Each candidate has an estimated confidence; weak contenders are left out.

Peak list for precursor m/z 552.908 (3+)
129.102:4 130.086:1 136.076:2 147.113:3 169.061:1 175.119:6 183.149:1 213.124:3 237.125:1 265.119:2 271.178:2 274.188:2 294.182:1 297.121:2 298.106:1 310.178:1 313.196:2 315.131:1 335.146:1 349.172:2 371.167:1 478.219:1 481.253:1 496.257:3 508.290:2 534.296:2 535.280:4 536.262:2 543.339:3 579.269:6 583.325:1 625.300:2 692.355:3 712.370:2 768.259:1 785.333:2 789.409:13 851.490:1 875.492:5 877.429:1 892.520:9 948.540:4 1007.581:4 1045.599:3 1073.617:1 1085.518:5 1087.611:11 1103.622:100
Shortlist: {"TRPVEEC(+57.02)C(+57.02)EGYTR": "good, 90%"}
Modifications: carbamidomethylation on C7 and carbamidomethylation on C8
Chemical formula: C66H105N21O25S2
Measured neutral mass: 1655.702 Da
Order not fixed by the main ion series: T1-E5, G10-T12
Peaks accounted for:
mz,ion
175.119,y1
496.257,y4
712.370,b6
785.333,y6
625.300,y5
136.076,immonium Y
583.325,b5
Probable co-eluting peptide: QGEPLTESDK, 2+, precursor 552.26. Ions: y1 147.113, b3 315.131, y4 478.219, y5 579.269, y6 692.355, y7 789.409

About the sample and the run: Experimental condition: organism: Cuerna striata; material: spermatostyles (pooled from several males); extract: SDS-PAGE gel slice, in-gel tryptic digest; fraction: gel slice 2. The proteins underwent trypsin digestion. These spectra were measured on Orbitrap Fusion Lumos.